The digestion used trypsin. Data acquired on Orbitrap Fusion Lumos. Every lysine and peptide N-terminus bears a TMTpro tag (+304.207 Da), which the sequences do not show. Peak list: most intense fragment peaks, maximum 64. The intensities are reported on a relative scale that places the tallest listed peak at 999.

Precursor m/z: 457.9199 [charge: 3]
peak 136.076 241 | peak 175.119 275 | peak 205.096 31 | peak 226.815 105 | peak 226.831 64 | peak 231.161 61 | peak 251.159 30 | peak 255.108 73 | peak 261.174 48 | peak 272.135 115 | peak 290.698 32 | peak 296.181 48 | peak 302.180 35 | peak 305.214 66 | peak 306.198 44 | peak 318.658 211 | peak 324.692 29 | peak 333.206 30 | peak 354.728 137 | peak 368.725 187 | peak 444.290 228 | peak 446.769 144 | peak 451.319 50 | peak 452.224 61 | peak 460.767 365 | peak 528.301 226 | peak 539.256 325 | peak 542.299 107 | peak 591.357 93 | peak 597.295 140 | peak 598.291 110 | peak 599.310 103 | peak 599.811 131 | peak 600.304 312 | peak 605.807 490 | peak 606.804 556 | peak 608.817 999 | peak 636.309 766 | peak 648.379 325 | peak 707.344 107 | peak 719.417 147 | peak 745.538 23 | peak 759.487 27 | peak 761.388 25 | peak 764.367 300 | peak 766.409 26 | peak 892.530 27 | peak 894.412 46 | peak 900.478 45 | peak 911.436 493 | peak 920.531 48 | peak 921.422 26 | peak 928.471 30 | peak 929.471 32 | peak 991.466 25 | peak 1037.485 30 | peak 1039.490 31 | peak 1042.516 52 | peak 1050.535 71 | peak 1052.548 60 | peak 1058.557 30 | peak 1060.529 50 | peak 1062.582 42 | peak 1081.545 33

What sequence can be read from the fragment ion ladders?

The 3+ precursor at m/z 457.9199 corresponds to a neutral mass of 1370.738 Da.

From the C-terminus, the y series, with water plus one proton (19.018) as its origin:
y1 175.119: +156.101 = R
y3 452.224: +277.105 = perhaps N + Y (order unknown)
y4 539.256: +87.032 = S
y5 636.309: +97.053 = P
y6 707.344: +71.035 = A
y7 764.367: +57.023 = G
y8 911.436: +147.069 = F
Beyond the last y ion, up to the whole peptide (MH+): 460.31 = R with the terminal +304.21

These steps get as far as RFGAPS[277.105 Da]R, leaving the gaps open.

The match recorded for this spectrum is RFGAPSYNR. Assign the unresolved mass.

- YN: calculated 277.106, observed 277.105
The peptide's calculated mass is 1370.738 Da.

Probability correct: 99%
Fragment matches: Y immonium 136.08, y1 175.12, internal-FG 205.10, b1^2 231.16, y2-NH3 272.14, b2-NH3^2 296.18, intact tag 305.21, y5^2 318.66, b3-NH3^2 324.69, b3^2 333.21, b4^2 368.73, y3 452.22, b6^2 460.77, y4 539.26, b7^2 542.30, b2-NH3 591.36, y5 636.31, b3-NH3 648.38, y6 707.34, b4-NH3 719.42, y7 764.37, a6 892.53, y8-NH3 894.41, y8 911.44, b6 920.53